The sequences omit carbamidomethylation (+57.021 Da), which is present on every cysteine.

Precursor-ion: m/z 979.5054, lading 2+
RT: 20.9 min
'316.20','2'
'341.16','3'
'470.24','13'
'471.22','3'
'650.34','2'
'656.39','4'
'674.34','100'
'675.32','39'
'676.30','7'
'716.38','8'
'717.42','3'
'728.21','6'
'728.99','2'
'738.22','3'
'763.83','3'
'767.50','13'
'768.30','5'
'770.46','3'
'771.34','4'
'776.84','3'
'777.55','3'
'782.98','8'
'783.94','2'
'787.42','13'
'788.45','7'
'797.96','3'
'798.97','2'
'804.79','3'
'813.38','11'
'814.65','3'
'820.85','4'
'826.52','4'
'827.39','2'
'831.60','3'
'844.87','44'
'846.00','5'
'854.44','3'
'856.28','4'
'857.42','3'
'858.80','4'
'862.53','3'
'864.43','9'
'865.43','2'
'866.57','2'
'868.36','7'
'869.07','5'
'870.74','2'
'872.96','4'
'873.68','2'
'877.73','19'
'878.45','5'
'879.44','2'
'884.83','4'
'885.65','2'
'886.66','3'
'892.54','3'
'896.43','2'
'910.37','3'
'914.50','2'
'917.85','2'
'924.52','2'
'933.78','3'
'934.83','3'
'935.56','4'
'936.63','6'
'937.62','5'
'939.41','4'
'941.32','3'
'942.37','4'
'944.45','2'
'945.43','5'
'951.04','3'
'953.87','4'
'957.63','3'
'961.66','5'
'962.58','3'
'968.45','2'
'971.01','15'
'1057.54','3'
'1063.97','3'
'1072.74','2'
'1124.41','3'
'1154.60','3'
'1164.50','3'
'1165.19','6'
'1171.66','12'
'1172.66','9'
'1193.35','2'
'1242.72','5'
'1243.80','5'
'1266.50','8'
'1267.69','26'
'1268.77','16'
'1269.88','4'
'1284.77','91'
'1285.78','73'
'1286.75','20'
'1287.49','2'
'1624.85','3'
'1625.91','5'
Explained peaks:
y6 674.34
y7 787.42
y12 1242.72
b7 716.38
b8 813.38
b9 914.50
b12 1171.66
b13 1284.77
b17 1624.85
b18++ 877.73
y2-H2O 316.20
y6-H2O 656.39
b9-H2O 896.43
b10-NH3 968.45
b12-NH3 1154.60
b13-NH3 1267.69
y6 isotope 675.32
b7 isotope 717.42
y7 isotope 788.45
b12 isotope 1172.66
y12 isotope 1243.80
b13-NH3 isotope 1268.77
b13 isotope 1285.78
Top hit: QLSSSGRPTASVIPSGVEW, 0.99
Molecular formula: C85H136N24O29 | Theoretical neutral mass: 1956.9905 Da | Share of listed intensity explained: 55% | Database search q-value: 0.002 | Organism: Homo sapiens | Measured neutral mass: 1956.996 Da | Cleavage: one end was not made by the enzyme | Residues whose order the peaks leave open: Q1-R7, A10-V12, P14-V17

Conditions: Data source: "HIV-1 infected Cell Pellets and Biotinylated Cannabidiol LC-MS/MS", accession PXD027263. Source species: Homo sapiens. The sample: strain: U1 (HIV-1 infected promonocytic cell line); material: cell lysate, PMA-differentiated monocyte-derived macrophages; treatment: biotinylated cannabidiol bait; extract: streptavidin pull-down, low salt wash (TNE50 + 0.1% NP40). Cleavage enzyme: trypsin. Mass spectrometer: Orbitrap Fusion. Fragmentation method: CID. MS2 resolution: low (0.5 m/z tolerance).